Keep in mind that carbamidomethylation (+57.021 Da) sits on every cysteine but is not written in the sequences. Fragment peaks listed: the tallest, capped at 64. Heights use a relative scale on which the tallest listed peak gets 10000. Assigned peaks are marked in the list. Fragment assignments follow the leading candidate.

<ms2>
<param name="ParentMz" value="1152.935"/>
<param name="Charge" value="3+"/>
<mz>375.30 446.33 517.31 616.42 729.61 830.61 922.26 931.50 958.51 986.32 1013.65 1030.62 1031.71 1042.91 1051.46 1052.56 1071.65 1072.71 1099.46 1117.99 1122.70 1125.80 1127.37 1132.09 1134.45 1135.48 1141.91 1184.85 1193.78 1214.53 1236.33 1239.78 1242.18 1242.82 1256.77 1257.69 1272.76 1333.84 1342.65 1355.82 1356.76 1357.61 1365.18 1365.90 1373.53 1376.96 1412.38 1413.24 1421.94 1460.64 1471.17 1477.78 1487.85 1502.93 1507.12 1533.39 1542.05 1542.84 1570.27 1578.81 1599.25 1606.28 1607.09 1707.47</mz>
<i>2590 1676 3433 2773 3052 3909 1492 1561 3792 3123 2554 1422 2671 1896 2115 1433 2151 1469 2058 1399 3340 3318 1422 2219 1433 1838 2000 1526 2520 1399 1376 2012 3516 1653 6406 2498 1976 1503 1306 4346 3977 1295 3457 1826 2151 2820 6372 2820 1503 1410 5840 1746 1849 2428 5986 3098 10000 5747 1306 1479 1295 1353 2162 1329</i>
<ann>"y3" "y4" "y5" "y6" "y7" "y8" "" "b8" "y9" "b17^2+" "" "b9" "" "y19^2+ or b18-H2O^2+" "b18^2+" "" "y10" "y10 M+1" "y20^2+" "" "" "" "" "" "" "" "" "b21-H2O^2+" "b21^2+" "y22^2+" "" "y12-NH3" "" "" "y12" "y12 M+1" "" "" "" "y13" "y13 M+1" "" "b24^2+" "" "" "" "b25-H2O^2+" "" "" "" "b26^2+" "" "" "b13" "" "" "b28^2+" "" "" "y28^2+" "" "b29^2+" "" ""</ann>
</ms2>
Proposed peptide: GMIWNTDLVETLELQNLMVNALQTIVAAEAR (secure)
PTMs: none; Theoretical neutral mass: 3455.7793 Da; Bonds covered: 17 of 30; Organism: Magallana gigas; Precursor neutral mass: 3455.783 Da

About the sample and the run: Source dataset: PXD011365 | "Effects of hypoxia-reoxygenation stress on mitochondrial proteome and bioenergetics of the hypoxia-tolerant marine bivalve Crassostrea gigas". The sample comes from Magallana gigas. Recorded for this sample: material: gill mitochondria; extract: phosphoprotein-enriched mitochondrial proteins. Proteins were proteolysed with trypsin. The fragment scans are low resolution (about ±0.5 m/z).